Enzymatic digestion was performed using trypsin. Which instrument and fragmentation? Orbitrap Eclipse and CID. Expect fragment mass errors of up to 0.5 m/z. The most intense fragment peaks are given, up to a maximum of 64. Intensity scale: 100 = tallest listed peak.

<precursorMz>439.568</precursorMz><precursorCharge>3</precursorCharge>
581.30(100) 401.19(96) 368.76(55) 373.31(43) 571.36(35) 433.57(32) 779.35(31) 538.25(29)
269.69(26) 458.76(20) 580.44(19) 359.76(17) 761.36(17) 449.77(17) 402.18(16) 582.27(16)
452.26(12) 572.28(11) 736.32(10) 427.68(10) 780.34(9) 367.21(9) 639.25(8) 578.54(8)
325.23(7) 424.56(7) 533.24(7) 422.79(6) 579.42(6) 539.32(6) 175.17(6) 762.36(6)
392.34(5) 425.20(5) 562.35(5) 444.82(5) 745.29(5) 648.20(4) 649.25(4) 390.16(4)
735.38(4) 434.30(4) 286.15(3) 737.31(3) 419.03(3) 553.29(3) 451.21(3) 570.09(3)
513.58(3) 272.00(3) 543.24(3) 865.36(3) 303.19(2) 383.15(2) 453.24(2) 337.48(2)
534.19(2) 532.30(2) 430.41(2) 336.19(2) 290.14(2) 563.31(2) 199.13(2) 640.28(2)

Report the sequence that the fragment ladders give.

Neutral precursor mass: 1315.682 Da, from m/z 439.568 at charge 3+.

y ions: C-terminus first, starting mass water plus a proton (19.018):
y1 175.17: +156.15 = R
y3 401.19: +226.02 = maybe E + P, or L/I + L/I; order not shown
y4 538.25: +137.06 = H
y5 639.25: +101.00 = T
y6 736.32: +97.07 = P
y7 865.36: +129.04 = E
From the last y ion to the whole peptide (MH+): 451.33 = F with the terminal +304.21

b series, N-terminal end first, starting from the mass of a proton (1.007):
b1 452.26: +451.25 = F with the terminal +304.21
b2 581.30: +129.04 = E
b4 779.35: +198.05 = maybe P + T, or V + V; order not shown

Combined: [+304.2071]-FEPTH<226.02>R. These steps give only the mass of each gap.

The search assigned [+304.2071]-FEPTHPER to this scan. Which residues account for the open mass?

226.02: PE, 226.095 by calculation
Calculated mass 1315.685 Da; observed 1315.682 Da.

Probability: 0.99
Labelled peaks:
  175.17 y(1)
  269.69 y(4)^2
  286.15 y(2)-H2O
  359.76 y(6)-H2O^2
  368.76 y(6)^2
  383.15 y(3)-H2O
  390.16 b(4)^2
  401.19 y(3)
  402.18 y(3) 13C
  449.77 b(5)-H2O^2
  452.26 b(1)
  453.24 b(1) 13C
  458.76 b(5)^2
  538.25 y(4)
  539.32 y(4) 13C
  553.29 a(2)
  581.30 b(2)
  582.27 b(2) 13C
  639.25 y(5)
  640.28 y(5) 13C
  736.32 y(6)
  737.31 y(6) 13C
  761.36 b(4)-H2O
  762.36 b(4)-H2O 13C
  779.35 b(4)
  780.34 b(4) 13C
  865.36 y(7)